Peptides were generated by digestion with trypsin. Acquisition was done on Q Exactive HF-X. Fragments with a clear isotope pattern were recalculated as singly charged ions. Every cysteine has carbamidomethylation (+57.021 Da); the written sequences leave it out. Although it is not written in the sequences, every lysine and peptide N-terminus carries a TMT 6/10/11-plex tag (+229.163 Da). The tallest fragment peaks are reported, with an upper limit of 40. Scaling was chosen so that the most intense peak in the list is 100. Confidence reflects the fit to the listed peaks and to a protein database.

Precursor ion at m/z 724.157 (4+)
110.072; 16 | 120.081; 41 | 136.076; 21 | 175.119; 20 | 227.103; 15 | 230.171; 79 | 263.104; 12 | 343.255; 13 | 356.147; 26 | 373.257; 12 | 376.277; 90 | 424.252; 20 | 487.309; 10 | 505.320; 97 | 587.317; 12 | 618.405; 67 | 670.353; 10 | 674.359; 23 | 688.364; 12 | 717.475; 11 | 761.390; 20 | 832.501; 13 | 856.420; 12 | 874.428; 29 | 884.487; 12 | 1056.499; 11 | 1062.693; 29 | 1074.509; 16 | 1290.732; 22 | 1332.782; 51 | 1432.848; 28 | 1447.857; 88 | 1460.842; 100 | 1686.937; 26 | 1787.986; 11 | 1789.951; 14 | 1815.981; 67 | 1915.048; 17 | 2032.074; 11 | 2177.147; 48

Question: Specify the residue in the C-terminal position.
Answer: Lysine (K)

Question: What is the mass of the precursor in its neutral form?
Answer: Taking the proton mass 1.00728 off the m/z and then multiplying by 4 gives 2892.599 Da.

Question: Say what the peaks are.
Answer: 376.277 = y1; 505.320 = y2; 618.405 = y3; 717.475 = y4; 832.501 = y5; 343.255 = b1; 674.359 = b4; 761.390 = b5; 1332.782 = b8; 1460.842 = b9; 1686.937 = b11; 1815.981 = b12; 1915.048 = b13; 2177.147 = b15; 487.309 = y2-H2O; 1432.848 = a9; 1787.986 = a12; 227.103 = int PE; 263.104 = int FD; 356.147 = int PEE; 120.081 = imm F; 230.171 = tag ion

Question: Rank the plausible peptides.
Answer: LSEDSLTKQPEEVFDVLEK, probability 99%

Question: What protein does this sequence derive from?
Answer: Serine/threonine-protein kinase 3 (STK3, Q13188), residues 14 to 32.